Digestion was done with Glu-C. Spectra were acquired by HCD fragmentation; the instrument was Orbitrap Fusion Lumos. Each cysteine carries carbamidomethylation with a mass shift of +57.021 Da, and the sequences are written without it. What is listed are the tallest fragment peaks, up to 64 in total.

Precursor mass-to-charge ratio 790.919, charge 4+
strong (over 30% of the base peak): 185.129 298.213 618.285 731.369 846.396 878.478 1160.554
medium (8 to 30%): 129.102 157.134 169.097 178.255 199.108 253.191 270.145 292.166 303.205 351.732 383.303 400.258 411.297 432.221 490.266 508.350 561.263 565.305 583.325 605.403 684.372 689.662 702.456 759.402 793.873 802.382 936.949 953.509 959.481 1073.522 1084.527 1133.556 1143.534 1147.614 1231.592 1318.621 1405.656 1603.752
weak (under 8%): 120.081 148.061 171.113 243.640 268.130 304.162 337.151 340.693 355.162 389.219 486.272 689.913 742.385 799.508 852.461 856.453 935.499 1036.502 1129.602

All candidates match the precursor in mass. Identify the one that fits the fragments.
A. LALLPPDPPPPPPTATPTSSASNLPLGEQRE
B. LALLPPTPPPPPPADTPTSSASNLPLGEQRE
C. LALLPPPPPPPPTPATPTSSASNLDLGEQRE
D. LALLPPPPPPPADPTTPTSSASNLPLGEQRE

LALLPPPPPPPPTPATPTSSASNLDLGEQRE (C). Matched b and y ions per candidate: 11 for A, 12 for B, 24 for C and 14 for D.

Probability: 0.99
Ion assignments:
- y1, 148.061
- a2, 157.134
- internal PA, 169.097
- internal LG, 171.113
- b2, 185.129
- internal PT, 199.108
- internal TPA, 270.145
- internal PPP, 292.166
- b3, 298.213
- y2, 304.162
- a4, 383.303
- internal PPPP, 389.219
- b4, 411.297
- y3, 432.221
- internal PPPPP, 486.272
- internal PPPPT, 490.266
- b5, 508.350
- y4, 561.263
- internal PPPPPP, 583.325
- b6, 605.403
- y5, 618.285
- b7, 702.456
- y6, 731.369
- y15-NH3²⁺, 793.873
- b8, 799.508
- y15²⁺, 802.382
- y7, 846.396
- y18²⁺, 936.949
- y8, 959.481
- y9, 1073.522
- y21²⁺, 1084.527
- y10-NH3, 1143.534
- y10, 1160.554
- y11, 1231.592
- y12, 1318.621
- y13, 1405.656
- y15, 1603.752